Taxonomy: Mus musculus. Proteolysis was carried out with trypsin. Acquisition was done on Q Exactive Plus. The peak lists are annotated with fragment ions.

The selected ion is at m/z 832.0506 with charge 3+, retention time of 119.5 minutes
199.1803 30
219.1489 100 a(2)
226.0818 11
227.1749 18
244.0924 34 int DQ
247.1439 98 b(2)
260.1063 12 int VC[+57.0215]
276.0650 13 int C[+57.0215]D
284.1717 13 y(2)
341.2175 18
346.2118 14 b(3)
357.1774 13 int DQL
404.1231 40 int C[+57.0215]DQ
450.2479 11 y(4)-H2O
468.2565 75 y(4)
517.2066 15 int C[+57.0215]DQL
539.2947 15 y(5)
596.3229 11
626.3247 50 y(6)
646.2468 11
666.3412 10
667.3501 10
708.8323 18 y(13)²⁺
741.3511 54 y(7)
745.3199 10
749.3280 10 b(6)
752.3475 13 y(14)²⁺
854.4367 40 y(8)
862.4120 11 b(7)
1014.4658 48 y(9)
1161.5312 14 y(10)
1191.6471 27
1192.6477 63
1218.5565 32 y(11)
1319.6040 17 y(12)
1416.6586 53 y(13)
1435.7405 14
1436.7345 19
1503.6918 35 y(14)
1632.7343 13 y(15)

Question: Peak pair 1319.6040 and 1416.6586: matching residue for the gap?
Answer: The interval measures 97.0546 and matches proline (P), residue mass 97.0528.

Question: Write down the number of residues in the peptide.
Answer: Length: 22 residues.

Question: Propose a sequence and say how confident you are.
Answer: VFVC[+57.0215]DQLESPTGFC[+57.0215]LDSAPSHK
How sure: 99%

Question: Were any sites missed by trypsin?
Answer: Count: 0.

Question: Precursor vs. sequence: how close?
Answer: Taking 832.0508 as the calculated m/z, the error equals -0.2 ppm.

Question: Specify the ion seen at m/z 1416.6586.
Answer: The signal at m/z 1416.6586 corresponds to y(13), namely the last 13 residues (PTGFCLDSAPSHK), charge 1+.

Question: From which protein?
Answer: Calmin (Clmn, Q8C5W0), residues 350 to 371.